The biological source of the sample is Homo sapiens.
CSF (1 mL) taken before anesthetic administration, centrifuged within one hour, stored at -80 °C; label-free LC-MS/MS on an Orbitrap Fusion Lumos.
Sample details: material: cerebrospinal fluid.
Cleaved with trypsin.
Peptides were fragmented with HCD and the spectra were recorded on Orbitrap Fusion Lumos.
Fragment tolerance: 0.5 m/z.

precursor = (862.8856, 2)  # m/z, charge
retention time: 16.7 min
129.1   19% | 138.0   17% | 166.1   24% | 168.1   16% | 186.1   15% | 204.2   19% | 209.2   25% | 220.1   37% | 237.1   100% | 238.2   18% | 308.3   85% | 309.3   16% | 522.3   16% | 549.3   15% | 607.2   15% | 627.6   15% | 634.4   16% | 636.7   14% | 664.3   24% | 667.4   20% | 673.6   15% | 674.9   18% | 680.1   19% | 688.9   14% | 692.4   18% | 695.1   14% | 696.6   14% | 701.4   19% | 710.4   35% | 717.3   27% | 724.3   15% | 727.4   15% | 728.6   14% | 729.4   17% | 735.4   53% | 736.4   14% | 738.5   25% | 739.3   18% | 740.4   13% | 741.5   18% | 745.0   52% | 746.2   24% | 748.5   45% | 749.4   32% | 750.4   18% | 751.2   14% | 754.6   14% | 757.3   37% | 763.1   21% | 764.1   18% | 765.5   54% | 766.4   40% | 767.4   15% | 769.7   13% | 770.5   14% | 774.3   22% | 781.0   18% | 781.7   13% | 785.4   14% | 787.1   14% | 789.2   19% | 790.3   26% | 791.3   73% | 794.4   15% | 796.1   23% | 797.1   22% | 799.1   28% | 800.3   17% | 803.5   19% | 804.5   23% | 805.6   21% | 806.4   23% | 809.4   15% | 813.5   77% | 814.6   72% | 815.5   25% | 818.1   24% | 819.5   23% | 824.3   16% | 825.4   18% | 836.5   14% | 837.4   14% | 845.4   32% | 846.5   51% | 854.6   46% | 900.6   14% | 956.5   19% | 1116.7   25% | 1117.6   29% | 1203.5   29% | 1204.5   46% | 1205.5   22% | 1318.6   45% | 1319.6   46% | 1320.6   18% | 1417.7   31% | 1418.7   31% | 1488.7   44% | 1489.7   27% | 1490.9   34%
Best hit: VHAVDSC(cam)MSFQC(cam)KR (near certain, 99%)
PTMs: carbamidomethylation on C7 and carbamidomethylation on C12 | Elemental formula: C70H113N23O22S3 | Monoisotopic mass: 1723.7593 Da | Matched intensity: 26% | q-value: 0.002 | Precursor neutral mass: 1723.757 Da | Order not fixed by the main ion series: S6-C7, F10-R14
Peak identities: 209.2 (a2); 237.1 (b2); 308.3 (b3); 522.3 (b5); 738.5 (y5); 745.0 (y12++); 813.5 (y13++); 825.4 (y6); 956.5 (y7); 1203.5 (y9); 1318.6 (y10); 1319.6 (y10 isotope); 1417.7 (y11); 1418.7 (y11 isotope); 1488.7 (y12); 1489.7 (y12 isotope)